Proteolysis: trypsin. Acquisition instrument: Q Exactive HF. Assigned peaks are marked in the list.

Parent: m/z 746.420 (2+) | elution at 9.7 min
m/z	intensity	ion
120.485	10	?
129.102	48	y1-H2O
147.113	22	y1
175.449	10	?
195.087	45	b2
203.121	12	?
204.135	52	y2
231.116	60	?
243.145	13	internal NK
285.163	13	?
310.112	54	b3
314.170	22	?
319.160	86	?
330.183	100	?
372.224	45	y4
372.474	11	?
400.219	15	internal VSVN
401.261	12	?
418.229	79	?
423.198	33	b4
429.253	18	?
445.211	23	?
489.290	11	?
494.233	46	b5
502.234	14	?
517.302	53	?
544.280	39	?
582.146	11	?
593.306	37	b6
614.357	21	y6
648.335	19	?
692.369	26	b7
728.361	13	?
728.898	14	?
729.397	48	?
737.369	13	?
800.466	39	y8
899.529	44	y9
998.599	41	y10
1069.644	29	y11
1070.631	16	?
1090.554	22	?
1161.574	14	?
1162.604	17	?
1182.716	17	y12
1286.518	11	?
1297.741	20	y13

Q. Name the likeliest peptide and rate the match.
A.
* GHDLAVVSVNKPAGK: very high, 99%